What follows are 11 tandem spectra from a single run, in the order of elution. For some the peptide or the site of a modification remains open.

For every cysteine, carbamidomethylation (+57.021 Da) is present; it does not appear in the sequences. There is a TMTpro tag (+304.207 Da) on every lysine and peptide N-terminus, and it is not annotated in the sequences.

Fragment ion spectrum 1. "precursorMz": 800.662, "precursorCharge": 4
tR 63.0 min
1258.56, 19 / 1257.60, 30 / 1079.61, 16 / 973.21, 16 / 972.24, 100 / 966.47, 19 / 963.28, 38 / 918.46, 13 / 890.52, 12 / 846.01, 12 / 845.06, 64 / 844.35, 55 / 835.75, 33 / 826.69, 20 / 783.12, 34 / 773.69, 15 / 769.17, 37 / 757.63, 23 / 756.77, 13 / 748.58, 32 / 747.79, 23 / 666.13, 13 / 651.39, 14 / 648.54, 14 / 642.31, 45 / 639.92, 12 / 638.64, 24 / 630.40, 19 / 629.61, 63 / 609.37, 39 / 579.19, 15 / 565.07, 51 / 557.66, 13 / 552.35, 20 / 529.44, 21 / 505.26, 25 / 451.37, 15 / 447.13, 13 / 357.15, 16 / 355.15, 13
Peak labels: 451.37: y1 +K, 552.35: y2 +T, 609.37: y3 +G, 890.52: y6 +PAL, 638.64: y10++, 844.35: y16++, 972.24: y19++ +PSA, 505.26: b2 +SI, 529.44: b8++, 1257.60: b10 +AE, 963.28: b19++, 651.39: a4, 1258.56: b10 isotope
Peptide: SISSSSFGAEPSAPGGGGSPGACPALGTK [fairly high, 90%]
Modified residues: only the fixed ones
Calculated monoisotopic mass: 3198.6112 Da
Share of listed intensity explained: 39%
Neutral mass: 3198.619 Da

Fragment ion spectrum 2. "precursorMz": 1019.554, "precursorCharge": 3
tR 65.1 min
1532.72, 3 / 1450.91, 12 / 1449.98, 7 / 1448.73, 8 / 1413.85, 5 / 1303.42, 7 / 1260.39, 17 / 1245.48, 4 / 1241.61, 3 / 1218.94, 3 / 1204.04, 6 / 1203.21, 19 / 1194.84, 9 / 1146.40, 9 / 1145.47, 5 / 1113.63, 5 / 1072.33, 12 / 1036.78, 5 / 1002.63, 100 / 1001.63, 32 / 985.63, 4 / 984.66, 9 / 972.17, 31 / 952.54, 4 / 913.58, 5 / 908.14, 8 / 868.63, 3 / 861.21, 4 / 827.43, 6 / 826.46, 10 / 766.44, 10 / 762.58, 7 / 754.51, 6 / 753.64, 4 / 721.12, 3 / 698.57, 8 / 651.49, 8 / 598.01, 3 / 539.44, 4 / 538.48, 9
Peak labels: 538.48: y2 +SK, 651.49: y3 +I, 766.44: y4 +D, 913.58: y5 +F, 984.66: y6 +A, 1113.63: y7 +E, 1241.61: y8 +Q, 1194.84: b5, 598.01: b5++, 698.57: b7++ +NS, 762.58: b8++ +Q, 826.46: b10++ +GA, 908.14: b11++ +Y, 972.17: b12++ +Q, 1072.33: b14++ +EA, 1203.21: b16++ +FD, 1303.42: b18++ +IS, 539.44: y2 isotope, 985.63: y6 isotope
Peptide: KQTIDNSQGAYQEAFDISK selected as M+1 [fairly high, 90%]
Modified residues: only the fixed ones
Calculated monoisotopic mass: 3054.6444 Da
Share of listed intensity explained: 41%
Neutral mass: 3055.640 Da (M+1 peak)

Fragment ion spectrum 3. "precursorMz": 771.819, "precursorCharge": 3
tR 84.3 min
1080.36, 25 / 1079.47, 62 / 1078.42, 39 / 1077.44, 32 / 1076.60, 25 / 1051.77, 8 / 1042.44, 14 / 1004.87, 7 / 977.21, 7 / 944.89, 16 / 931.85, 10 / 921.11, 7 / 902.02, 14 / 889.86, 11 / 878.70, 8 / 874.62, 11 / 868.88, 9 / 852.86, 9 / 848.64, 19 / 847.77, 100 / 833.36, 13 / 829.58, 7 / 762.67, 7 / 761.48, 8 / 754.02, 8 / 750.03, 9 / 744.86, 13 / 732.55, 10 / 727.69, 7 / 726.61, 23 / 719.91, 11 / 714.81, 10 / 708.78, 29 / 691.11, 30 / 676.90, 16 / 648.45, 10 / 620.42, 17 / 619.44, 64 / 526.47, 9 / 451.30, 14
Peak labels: 451.30: y1 +K, 619.44: y3 +PA, 1051.77: y4 +K, 526.47: y4++, 719.91: y7++ +CNL, 833.36: y9++ +LL, 889.86: y10++ +I, 648.45: b3 +MVI, 761.48: b4 +L, 874.62: b5 +L, 847.77: b9++, 931.85: b11++ +PA
Peptide: MVILLCNLKPAK selected as M+1 [high, 99%]
Modified residues: only the fixed ones
Calculated monoisotopic mass: 2311.4305 Da
Share of listed intensity explained: 36%
Neutral mass: 2312.435 Da (M+1 peak)

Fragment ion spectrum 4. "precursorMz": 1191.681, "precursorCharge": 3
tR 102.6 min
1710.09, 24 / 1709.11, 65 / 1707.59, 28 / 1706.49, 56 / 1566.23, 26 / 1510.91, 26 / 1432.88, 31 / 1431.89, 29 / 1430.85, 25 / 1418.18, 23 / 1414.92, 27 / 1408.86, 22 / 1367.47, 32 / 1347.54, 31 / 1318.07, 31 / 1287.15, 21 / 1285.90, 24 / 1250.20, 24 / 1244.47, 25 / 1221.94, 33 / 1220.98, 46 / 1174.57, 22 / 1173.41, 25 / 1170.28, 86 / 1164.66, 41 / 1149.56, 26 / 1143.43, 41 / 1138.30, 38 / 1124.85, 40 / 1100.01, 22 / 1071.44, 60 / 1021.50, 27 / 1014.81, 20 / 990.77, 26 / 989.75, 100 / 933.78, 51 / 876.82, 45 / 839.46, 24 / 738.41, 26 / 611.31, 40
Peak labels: 738.41: y4, 839.46: y5 +T, 1431.89: y11, 1220.98: b6, 611.31: b6++, 876.82: b11++, 989.75: b13++ +IL, 1100.01: b15++ +YG, 1143.43: b16++ +S, 1244.47: b18++ +SN[+0.9840], 1367.47: b20++ +M[+15.9949]V, 1418.18: b21++ +T, 1510.91: b23++ +GE, 1414.92: y11-NH3, 1408.86: b21-H2O++, 1318.07: b7 or b19++, 1221.94: b6 isotope, 1432.88: y11 isotope
Peptide: GLSLLKPLGTYILYGSSN[+0.9840]M[+15.9949]VTGETK selected as M+1 [medium, 80%]
Neutral mass: 3572.021 Da (M+1 peak)

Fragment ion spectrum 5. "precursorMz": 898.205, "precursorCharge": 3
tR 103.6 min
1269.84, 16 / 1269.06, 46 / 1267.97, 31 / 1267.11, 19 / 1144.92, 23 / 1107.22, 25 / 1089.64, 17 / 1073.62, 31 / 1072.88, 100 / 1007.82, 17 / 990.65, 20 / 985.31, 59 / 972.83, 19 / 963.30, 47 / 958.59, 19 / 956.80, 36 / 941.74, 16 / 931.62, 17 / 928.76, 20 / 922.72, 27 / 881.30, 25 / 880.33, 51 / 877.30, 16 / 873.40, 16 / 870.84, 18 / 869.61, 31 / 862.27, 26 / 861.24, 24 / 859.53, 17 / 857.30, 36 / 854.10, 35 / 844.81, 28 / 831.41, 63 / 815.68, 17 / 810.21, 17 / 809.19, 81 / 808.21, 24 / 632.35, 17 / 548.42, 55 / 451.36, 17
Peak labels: 451.36: y1 +K, 548.42: y2 +P, 1144.92: y15++, 632.35: b3 +VDI, 931.62: b6 +IAD, 1073.62: b8 +AA, 1072.88: b14++
Peptide: VDIIADAAYSIFQKPK selected as M+1 [medium, 70%]
Neutral mass: 2691.593 Da (M+1 peak)

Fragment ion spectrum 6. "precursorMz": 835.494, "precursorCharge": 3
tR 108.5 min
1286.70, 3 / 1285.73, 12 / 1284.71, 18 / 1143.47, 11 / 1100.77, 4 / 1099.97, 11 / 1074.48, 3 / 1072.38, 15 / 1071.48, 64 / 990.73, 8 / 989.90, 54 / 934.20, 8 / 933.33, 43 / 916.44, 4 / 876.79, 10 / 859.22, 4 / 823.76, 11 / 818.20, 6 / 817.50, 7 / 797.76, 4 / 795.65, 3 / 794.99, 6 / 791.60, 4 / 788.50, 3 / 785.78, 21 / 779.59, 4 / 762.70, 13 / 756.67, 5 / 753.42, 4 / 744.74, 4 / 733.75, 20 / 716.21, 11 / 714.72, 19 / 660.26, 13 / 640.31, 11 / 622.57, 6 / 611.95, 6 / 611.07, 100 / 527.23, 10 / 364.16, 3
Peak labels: 364.16: y4, 527.23: y5 +Y, 640.31: y6 +L, 753.42: y7 +I, 916.44: y8 +Y, 1074.48: y10 +GT, 1284.71: y12 +PL, 859.22: y13++ +K, 788.50: b5, 611.07: b6++ +K, 716.21: b8++ +PL, 744.74: b9++ +G, 794.99: b10++ +T, 876.79: b11++ +Y, 933.33: b12++ +I, 989.90: b13++ +L, 1071.48: b14++ +Y, 1099.97: b15++ +G, 1143.47: b16++ +S, 1285.73: y12 isotope
Peptide: GLSLLKPLGTYILYGSSN [high, 99%]
Modified residues: only the fixed ones
Calculated monoisotopic mass: 2503.4547 Da
Share of listed intensity explained: 69%
Neutral mass: 2503.460 Da

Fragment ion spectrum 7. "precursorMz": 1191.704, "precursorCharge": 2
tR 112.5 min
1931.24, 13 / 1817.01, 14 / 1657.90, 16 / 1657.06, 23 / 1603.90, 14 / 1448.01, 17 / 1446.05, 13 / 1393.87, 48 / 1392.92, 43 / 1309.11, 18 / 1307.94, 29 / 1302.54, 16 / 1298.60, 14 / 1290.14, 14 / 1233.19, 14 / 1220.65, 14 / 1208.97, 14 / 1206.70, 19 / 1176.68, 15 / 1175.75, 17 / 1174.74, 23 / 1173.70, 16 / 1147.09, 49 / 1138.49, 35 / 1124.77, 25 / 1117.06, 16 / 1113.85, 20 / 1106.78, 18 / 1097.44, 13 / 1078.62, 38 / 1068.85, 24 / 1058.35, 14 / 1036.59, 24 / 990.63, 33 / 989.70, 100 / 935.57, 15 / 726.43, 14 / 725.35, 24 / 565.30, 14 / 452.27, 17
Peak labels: 989.70: y6, 1175.75: y7 +W, 1657.06: y12, 1817.01: y13 +C, 452.27: b1 +F, 565.30: b2 +I, 725.35: b3 +C, 935.57: b5 +PL, 1036.59: b6 +T, 1206.70: b8 +GL, 1392.92: b9 +W, 1931.24: b14, 726.43: b3 isotope, 990.63: y6 isotope, 1176.68: y7 isotope, 1657.90: y12 isotope
Peptide: FICPLTGLWPINTLK selected as M+1 [high, 99%]
Modified residues: only the fixed ones
Calculated monoisotopic mass: 2380.3838 Da
Share of listed intensity explained: 44%
Neutral mass: 2381.393 Da (M+1 peak)

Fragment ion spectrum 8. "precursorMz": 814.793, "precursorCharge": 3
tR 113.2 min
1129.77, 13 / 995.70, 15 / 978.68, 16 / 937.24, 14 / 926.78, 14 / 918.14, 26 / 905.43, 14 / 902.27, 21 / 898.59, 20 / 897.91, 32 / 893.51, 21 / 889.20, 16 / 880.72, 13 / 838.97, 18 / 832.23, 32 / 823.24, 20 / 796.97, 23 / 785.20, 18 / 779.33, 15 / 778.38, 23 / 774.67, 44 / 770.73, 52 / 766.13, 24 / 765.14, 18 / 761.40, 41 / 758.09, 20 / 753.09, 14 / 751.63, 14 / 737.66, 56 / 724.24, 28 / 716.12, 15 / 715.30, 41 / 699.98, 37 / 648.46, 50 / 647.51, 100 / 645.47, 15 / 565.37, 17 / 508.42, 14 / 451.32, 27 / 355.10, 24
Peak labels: 451.32: y1 +K, 647.51: y3 +PV, 778.38: y4 +M, 893.51: y5 +D, 724.24: b10++, 832.23: b12++ +TD, 897.91: b13++ +M, 995.70: b15++ +PV, 918.14: y13-H2O++, 823.24: b12-H2O++, 937.24: b14-H2O++, 774.67: b11++ or b4, 648.46: y3 isotope
Peptide: AIVWQLLCSATDMPVK selected as M+2 [fairly high, 85%]
Modified residues: only the fixed ones
Calculated monoisotopic mass: 2439.3515 Da
Share of listed intensity explained: 42%
Neutral mass: 2441.357 Da (M+2 peak)

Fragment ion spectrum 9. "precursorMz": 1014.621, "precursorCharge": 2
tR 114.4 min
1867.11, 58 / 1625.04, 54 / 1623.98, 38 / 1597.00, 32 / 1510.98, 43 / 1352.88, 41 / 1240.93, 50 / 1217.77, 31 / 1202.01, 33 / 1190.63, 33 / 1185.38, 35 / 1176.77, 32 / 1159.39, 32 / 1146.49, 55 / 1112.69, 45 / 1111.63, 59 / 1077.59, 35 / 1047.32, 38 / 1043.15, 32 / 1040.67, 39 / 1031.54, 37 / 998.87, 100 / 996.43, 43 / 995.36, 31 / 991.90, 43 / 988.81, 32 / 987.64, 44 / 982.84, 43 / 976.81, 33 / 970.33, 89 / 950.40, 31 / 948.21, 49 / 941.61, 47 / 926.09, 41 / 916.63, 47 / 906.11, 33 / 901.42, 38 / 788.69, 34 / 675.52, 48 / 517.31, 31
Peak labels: 941.61: y9, 1040.67: y10 +V, 1111.63: y11 +A, 1352.88: y13 +LQ, 1510.98: y15 +SA, 1623.98: y16 +L, 517.31: b2 +VL, 675.52: b4 +SA, 788.69: b5 +L, 916.63: b6 +Q, 987.64: b7 +A, 1597.00: b13, 988.81: b7 isotope, 1112.69: y11 isotope
Peptide: VLSALQAVQGLLVAQGR selected as M+1 [high, 99%]
Modified residues: only the fixed ones
Calculated monoisotopic mass: 2026.2223 Da
Share of listed intensity explained: 34%
Neutral mass: 2027.227 Da (M+1 peak)

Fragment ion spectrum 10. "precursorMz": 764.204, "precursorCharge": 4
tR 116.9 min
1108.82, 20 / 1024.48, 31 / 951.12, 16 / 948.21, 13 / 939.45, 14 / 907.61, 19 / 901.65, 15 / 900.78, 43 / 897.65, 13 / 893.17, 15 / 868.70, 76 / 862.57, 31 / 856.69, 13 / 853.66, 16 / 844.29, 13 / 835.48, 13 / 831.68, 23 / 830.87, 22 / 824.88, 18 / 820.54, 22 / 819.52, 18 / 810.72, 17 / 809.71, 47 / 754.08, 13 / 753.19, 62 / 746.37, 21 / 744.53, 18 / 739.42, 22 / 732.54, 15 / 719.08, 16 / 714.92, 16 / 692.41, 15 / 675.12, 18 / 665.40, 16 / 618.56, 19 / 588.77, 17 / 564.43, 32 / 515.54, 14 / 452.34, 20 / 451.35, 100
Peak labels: 451.35: y1 +K, 564.43: y2 +L, 692.41: y3 +Q, 820.54: y4 +Q, 618.56: y8++, 675.12: y9++ +L, 831.68: y12++ +ILS, 939.45: y14++ +SQ, 732.54: b4, 819.52: b5 +S, 753.19: b11++, 809.71: b12++ +L, 1024.48: b16++, 900.78: b14-H2O++, 452.34: y1 isotope
Peptide: SVLQSPLFSQILSLQTSVQQLK selected as M+1 [fairly high, 90%]
Modified residues: only the fixed ones
Calculated monoisotopic mass: 3051.7829 Da
Share of listed intensity explained: 50%
Neutral mass: 3052.787 Da (M+1 peak)

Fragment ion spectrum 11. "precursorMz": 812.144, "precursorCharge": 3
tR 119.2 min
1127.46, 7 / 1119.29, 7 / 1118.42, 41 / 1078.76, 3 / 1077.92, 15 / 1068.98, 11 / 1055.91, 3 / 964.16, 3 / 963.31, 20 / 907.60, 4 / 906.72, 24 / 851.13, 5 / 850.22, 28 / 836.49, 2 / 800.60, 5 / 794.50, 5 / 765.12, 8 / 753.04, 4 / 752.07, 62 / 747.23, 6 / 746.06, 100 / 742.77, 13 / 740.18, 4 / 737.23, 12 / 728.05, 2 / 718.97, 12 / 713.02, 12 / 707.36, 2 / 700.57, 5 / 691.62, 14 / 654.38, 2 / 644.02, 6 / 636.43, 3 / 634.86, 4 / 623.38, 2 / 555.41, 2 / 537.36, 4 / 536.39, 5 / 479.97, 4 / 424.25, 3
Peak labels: 623.38: y5, 644.02: b9++, 700.57: b10++ +L, 765.12: b11++ +E, 800.60: b12++ +A, 850.22: b13++ +V, 963.31: b15++ +LI, 1077.92: b17++ +QT, 1127.46: b18++ +V, 634.86: b9-H2O++, 691.62: b10-H2O++, 1068.98: b17-H2O++, 1118.42: b18-H2O++, 906.72: b14++ or y8
Peptide: AELLQVLQSLEAVLIQTVY [low, 60%]
Neutral mass: 2433.410 Da

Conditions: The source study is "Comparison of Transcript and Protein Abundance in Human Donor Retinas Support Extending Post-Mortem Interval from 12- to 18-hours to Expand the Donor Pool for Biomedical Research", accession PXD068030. Biological source: Homo sapiens. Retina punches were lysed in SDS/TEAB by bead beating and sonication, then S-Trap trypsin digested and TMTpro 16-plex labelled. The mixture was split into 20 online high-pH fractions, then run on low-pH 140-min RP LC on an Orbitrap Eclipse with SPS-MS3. Recorded for this sample: material: retina (macular punch inferior to fovea); mixed in multiplex: post-mortem interval 12 h and 18 h, 7 donors; fraction: high pH fraction 50% acetonitrile. Protease used: trypsin. Spectra were acquired by CID fragmentation; the instrument was Orbitrap Eclipse. Fragment masses are of low resolution, good to about 0.5 m/z.